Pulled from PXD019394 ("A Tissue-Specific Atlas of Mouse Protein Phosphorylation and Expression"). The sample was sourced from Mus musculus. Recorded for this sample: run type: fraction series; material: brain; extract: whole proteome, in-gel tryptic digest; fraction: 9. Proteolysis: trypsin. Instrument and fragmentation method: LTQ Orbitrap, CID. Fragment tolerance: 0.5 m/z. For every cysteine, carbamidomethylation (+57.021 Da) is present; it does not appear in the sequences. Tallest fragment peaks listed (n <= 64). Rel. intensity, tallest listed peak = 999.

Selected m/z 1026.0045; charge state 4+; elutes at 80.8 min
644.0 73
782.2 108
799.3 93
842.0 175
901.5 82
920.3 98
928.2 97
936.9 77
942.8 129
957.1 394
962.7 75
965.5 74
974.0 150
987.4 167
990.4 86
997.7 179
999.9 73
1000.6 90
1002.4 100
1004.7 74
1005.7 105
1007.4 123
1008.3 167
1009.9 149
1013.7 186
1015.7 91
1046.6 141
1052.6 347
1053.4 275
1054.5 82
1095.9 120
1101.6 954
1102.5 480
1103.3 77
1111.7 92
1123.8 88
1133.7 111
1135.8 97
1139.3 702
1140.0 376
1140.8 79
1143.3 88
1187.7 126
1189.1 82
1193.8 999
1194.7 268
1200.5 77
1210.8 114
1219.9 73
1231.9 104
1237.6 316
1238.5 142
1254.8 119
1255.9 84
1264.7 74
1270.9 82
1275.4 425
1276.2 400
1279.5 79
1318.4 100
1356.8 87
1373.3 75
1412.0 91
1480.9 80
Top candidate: NYNMYIFPVHWQFGQLDQHPIDGYLSHTELAPLR isolated at M+1 (0.40) / something else (0.60)
Observed mass: 4099.989 Da (M+1 peak)
Ions assigned: b6 or y7 = 799.3, y17 2+ = 974.0, y27 3+ = 1052.6, y28 3+ or b27 3+ = 1101.6, y29 3+ = 1139.3, y32 3+ = 1275.4, b10 = 1279.5, y23 2+ = 1318.4, y12 = 1356.8